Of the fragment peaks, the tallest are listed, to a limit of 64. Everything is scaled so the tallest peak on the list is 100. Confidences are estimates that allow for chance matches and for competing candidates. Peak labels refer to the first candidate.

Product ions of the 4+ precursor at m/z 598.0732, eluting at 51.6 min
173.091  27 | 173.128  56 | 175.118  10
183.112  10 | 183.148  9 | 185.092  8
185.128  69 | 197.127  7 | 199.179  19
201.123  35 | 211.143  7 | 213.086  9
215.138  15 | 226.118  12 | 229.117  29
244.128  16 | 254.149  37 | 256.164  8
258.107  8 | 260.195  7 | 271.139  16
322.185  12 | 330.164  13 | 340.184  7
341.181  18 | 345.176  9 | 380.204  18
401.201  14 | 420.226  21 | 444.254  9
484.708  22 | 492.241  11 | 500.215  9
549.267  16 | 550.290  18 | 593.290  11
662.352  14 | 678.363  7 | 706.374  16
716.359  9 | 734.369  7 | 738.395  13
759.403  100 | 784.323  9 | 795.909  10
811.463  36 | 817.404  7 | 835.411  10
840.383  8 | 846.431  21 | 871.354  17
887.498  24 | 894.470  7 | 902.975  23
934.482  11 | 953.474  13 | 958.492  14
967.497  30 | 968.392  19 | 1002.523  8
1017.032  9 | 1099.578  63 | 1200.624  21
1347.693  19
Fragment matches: 260.195 y_2, 420.226 y_3, 549.267 y_4, 662.352 y_5, 759.403 y_6, 380.204 y_6++, 887.498 y_7, 444.254 y_7++, 1002.523 y_8, 1099.578 y_9, 550.290 y_9++, 1200.624 y_10, 1347.693 y_11, 738.395 y_12++, 795.909 y_13++, 846.431 y_14++, 902.975 y_15++, 967.497 y_16++, 1017.032 y_17++, 678.363 y_17+++, 185.128 b_2, 256.164 b_3, 894.470 y_15-NH3++, 958.492 y_16-H2O++, 173.091 int. AT, 173.128 int. TV-CO, 183.112 int. TV-H2O, 183.148 int. PL-CO, 185.092 int. PD-CO, 197.127 int. LT-H2O, 201.123 int. TV, 211.143 int. PL, 213.086 int. PD, 215.138 int. LT, 229.117 int. VE, 244.128 int. DK, 330.164 int. TVE, 340.184 int. PLE, 341.181 int. PDK, 345.176 int. TDK, 401.201 int. ATVE, 492.241 int. TDKF, 500.215 int. PLEC(+57.02)
Candidate: AIATVELTDKFTPDKPLEC(+57.02)LK
Est. probability: 0.99
Modifications: carbamidomethylation on C19 | Molecular formula: C107H177N25O34S | Precursor mass error: +1.1 ppm | Cleavages seen: 18 of 20 | Organism: Phaeodactylum tricornutum | Neutral mass: 2388.264 Da

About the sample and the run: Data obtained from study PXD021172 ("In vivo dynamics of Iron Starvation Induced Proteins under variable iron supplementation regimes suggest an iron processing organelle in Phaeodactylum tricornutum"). Material from Phaeodactylum tricornutum was analysed. Recorded for this sample: material: cells. Enzyme used for proteolysis: trypsin. For these measurements the instrument was Q Exactive Plus.